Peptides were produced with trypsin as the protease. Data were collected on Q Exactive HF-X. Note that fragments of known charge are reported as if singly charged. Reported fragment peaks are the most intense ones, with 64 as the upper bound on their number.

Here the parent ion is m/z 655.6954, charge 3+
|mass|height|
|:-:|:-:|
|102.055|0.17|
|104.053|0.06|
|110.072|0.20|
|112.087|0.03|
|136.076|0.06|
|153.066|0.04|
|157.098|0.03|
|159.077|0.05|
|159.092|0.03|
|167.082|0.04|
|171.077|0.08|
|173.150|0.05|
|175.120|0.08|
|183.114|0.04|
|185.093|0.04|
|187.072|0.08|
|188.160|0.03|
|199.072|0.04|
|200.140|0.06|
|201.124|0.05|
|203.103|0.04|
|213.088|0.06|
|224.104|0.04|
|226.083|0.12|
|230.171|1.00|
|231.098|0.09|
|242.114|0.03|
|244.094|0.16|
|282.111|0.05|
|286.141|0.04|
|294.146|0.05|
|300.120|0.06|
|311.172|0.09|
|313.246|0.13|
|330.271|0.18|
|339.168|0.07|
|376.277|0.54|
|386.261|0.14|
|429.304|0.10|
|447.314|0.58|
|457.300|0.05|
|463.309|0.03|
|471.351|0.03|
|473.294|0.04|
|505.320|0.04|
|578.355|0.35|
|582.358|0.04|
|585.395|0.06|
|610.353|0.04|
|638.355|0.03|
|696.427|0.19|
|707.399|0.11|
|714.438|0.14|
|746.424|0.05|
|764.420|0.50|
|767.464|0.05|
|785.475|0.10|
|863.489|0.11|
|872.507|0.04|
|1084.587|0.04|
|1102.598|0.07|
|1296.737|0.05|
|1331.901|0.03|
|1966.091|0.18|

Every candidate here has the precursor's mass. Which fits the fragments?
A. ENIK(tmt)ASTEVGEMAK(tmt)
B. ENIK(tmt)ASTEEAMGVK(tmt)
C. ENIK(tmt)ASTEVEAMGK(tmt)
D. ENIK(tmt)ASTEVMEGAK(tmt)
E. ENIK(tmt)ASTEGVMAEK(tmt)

Option A. Matched b and y ions: 11 for A, 7 for B, 8 for C, 9 for D and 9 for E.

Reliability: secure, 99%
Annotation: y1 at 376.277, y2 at 447.314, y3 at 578.355, y4 at 707.399, y5 at 764.420, y6 at 863.489, b2 at 244.094, b4 at 714.438, b5 at 785.475, b6 at 872.507, b8 at 1102.598, y2-H2O at 429.304, b2-H2O at 226.083, b3-H2O at 339.168, b4-H2O at 696.427, b5-H2O at 767.464, b8-H2O at 1084.587, a1 at 102.055, int. VG at 157.098, int. AS at 159.077, int. GE at 187.072, int. TE-CO at 203.103, int. TE-H2O at 213.088, int. TE at 231.098, int. EVG at 286.141, int. IK(tmt) at 471.351, int. NIK(tmt) at 585.395, Imm-M at 104.053, cleaved tag at 230.171